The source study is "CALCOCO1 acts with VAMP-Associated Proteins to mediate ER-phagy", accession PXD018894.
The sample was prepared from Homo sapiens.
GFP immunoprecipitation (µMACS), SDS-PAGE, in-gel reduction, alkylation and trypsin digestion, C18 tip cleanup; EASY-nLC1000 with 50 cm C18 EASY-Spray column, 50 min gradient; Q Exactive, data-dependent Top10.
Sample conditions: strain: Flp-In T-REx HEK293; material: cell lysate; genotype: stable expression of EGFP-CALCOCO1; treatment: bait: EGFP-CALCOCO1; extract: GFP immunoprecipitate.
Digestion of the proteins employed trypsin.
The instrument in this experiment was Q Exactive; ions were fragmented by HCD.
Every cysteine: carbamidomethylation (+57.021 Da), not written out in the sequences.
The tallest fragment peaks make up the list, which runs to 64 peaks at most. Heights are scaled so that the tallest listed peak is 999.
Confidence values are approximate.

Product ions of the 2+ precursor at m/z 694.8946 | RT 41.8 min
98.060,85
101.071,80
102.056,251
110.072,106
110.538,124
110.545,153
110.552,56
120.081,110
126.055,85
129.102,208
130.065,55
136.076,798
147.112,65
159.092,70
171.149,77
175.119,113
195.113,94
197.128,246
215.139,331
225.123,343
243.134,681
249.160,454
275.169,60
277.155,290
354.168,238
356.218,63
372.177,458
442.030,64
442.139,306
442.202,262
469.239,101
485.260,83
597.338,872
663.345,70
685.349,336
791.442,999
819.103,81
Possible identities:
1) ELELLPPPPQQK (99%)
Modified residues: none
Formula: C64H105N15O19
Theoretical neutral mass: 1387.7711 Da
Error: +2.5 ppm
Share of listed intensity explained: 54%
Bond coverage: 7 of 11
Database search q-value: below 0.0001
Species: Homo sapiens
Precursor neutral mass: 1387.775 Da
Identified fragments: 101.071 immonium Q; 102.056 a1; 129.102 y1-H2O; 147.112 y1; 195.113 internal-PP; 215.139 a2; 225.123 b2-H2O; 243.134 b2; 275.169 y2; 354.168 b3-H2O; 356.218 internal-LEL; 372.177 b3; 485.260 b4; 597.338 y5; 791.442 y7